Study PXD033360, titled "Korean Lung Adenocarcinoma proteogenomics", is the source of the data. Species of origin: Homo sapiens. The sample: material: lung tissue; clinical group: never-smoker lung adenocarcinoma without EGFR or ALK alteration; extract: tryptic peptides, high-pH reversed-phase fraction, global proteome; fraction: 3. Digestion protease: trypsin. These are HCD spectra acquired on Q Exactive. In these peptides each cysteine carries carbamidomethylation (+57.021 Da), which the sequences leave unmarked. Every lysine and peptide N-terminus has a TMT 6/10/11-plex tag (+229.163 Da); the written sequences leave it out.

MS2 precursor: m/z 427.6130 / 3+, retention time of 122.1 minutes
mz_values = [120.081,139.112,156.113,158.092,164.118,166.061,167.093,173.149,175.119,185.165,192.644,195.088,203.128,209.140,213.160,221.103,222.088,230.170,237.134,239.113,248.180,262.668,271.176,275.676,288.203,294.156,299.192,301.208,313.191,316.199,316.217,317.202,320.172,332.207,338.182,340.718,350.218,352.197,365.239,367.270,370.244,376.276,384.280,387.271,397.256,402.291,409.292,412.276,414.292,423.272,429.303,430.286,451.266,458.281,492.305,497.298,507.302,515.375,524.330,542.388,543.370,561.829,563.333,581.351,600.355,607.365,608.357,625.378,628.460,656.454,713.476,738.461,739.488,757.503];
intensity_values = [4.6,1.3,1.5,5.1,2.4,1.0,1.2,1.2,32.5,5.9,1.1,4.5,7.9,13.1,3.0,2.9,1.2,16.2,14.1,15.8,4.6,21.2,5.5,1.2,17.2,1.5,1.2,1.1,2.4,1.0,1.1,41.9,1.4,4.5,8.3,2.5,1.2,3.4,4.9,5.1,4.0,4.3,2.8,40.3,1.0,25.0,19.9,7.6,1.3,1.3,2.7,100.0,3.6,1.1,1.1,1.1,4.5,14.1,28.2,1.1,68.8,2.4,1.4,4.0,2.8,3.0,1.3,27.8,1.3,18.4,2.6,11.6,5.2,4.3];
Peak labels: 158.09 y1-NH3, 175.12 y1, 185.17 int. VI-CO, 209.14 int. HV-CO, 213.16 int. VI, 221.10 int. TH-H2O, 230.17 whole tag, 237.13 int. HV, 239.11 int. TH, 262.67 y4++, 271.18 y2-NH3, 288.20 y2, 313.19 y5++, 317.20 b1, 320.17 int. THV-H2O, 338.18 int. THV, 350.22 int. HVI, 352.20 int. LTH, 370.24 y3-NH3, 387.27 y3, 402.29 a2, 412.28 b2-H2O, 430.29 b2, 451.27 int. LTHV, 507.30 y4-NH3, 515.38 a3, 524.33 y4, 543.37 b3, 607.37 y5-H2O, 608.36 y5-NH3, 625.38 y5, 628.46 a4, 656.45 b4, 738.46 y6, 739.49 b5-H2O, 757.50 b5
Leading candidate: SIILTHVIR
Confidence: confident, 99%
Close rivals: -
Precursor mass error: -0.6 ppm; Share of listed intensity explained: 84%; Bond coverage: 8 of 8; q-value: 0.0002; Organism: Homo sapiens; Observed mass: 1279.817 Da; Order taken from the database: none